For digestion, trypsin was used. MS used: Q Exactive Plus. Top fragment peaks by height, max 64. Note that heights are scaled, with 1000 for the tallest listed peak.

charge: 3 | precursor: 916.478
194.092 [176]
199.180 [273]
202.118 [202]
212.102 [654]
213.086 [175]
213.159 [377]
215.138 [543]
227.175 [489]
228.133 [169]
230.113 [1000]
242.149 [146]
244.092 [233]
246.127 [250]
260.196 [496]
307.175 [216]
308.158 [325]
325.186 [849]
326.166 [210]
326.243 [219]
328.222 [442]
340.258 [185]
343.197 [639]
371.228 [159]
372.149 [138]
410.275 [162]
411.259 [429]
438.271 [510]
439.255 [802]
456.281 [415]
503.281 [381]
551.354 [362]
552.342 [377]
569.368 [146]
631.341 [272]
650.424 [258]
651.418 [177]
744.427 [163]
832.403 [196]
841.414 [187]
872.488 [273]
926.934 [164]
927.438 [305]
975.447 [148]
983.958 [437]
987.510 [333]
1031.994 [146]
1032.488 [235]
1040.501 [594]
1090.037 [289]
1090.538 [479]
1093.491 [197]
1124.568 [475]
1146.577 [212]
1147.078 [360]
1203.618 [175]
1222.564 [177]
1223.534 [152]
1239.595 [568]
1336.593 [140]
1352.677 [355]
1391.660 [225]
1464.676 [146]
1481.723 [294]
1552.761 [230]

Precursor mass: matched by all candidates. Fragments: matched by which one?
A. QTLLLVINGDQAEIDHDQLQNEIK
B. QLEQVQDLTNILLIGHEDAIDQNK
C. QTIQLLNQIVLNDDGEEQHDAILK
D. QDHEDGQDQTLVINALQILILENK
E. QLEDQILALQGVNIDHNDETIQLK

Candidate A.

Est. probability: 99%
Fragment assignments: 260.196 -> y2 | 503.281 -> y4 | 631.341 -> y5 | 744.427 -> y6 | 872.488 -> y7 | 987.510 -> y8 | 1124.568 -> y9 | 1239.595 -> y10 | 1352.677 -> y11 | 1481.723 -> y12 | 1552.761 -> y13 | 926.934 -> y16++ | 983.958 -> y17++ | 1040.501 -> y18++ | 1090.037 -> y19++ | 1146.577 -> y20++ | 230.113 -> b2 | 343.197 -> b3 | 456.281 -> b4 | 569.368 -> b5 | 371.228 -> y3-H2O | 1222.564 -> y10-NH3 | 832.403 -> y14-NH3++ | 975.447 -> y17-NH3++ | 1031.994 -> y18-NH3++ | 212.102 -> b2-H2O | 213.086 -> b2-NH3 | 325.186 -> b3-H2O | 438.271 -> b4-H2O | 439.255 -> b4-NH3 | 551.354 -> b5-H2O | 552.342 -> b5-NH3 | 650.424 -> b6-H2O | 202.118 -> a2 | 199.180 -> internal LL-CO | 213.159 -> internal LV | 215.138 -> internal TL | 227.175 -> internal LL | 228.133 -> internal IN | 242.149 -> internal QL | 244.092 -> internal DQ | 326.243 -> internal LLV | 328.222 -> internal TLL | 340.258 -> internal LLL | 372.149 -> internal QNE | 927.438 -> y16++ isotope | 1032.488 -> y18-NH3++ isotope | 1090.538 -> y19++ isotope | 1147.078 -> y20++ isotope